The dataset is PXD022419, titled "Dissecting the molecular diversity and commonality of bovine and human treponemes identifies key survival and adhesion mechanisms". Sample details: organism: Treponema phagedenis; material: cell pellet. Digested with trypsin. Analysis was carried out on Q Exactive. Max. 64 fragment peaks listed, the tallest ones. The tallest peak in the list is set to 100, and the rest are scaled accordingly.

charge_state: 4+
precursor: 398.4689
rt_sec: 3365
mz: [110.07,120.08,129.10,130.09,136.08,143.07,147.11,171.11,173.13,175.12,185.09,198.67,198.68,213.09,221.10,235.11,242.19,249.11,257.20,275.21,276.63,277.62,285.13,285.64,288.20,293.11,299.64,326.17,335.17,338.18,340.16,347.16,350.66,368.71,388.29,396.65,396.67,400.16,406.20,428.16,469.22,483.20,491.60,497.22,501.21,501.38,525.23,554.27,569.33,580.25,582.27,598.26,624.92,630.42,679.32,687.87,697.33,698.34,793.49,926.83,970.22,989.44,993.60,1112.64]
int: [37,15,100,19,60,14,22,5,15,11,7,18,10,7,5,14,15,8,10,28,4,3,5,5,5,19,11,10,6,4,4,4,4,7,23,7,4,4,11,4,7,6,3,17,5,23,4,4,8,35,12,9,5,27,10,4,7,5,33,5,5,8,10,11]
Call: TPDFHTVYELLKK
Match probability: 0.99
Modifications: none; Calculated mass: 1589.8453 Da; Mass error: +0.7 ppm; Matched intensity: 70%; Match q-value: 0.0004; Protein: GerMN domain-containing protein (FUT82_12800, A0A0B7H1V5); Position in protein: 114-126; Stretches of unproven order: T1-H5, T6-V7
Peak annotations: 110.07 -> H immonium | 120.08 -> F immonium | 129.10 -> y1-H2O+ | 130.09 -> y1-NH3+ | 136.08 -> Y immonium | 147.11 -> y1+ | 171.11 -> a2+ | 185.09 -> int. PD-CO | 213.09 -> int. PD | 242.19 -> int. LK | 257.20 -> y2-H2O+ | 275.21 -> y2+ | 285.13 -> int. FH | 293.11 -> int. YE | 299.64 -> b5++ | 338.18 -> int. HTV | 388.29 -> y3+ | 400.16 -> int. DFH | 406.20 -> int. YEL | 497.22 -> int. PDFH | 501.21 -> int. DFHT | 501.38 -> y4+ | 580.25 -> b5-H2O+ | 598.26 -> b5+ | 630.42 -> y5+ | 687.87 -> y11-H2O++ | 793.49 -> y6+ | 993.60 -> y8+ | 1112.64 -> y9-H2O+